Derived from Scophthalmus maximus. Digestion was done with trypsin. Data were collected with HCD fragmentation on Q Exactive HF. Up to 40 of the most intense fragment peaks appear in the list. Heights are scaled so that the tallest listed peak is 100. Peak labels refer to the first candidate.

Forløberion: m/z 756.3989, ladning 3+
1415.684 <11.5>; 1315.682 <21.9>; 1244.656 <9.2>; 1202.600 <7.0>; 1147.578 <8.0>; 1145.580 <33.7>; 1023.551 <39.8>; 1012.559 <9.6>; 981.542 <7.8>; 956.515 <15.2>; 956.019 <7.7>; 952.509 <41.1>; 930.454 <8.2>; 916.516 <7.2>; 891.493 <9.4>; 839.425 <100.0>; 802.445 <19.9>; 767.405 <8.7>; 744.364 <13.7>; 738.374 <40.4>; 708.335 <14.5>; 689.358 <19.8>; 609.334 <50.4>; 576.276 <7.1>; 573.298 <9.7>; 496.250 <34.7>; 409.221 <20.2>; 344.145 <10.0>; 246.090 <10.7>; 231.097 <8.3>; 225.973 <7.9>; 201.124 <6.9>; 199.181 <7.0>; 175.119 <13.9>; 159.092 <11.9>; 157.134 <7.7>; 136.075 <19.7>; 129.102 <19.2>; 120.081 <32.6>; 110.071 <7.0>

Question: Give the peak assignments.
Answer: 175.119: y1; 409.221: y3; 496.250: y4; 609.334: y5; 738.374: y6; 839.425: y7; 952.509: y8; 1023.551: y9; 576.276: b5; 689.358: b6; 802.445: b7; 1145.580: b10; 573.298: b10++; 1244.656: b11; 1315.682: b12; 201.124: int LS; 231.097: int TE; 344.145: int LDD; 120.081: Imm-F

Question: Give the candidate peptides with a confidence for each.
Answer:
1. AKDFNIILDDVAITELSFSR: very high, 99%

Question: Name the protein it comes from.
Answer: Prohibitin (F2P81_000055, A0A6A4TWK0), residues 193 to 212; it is shared, with other genes numbering 1.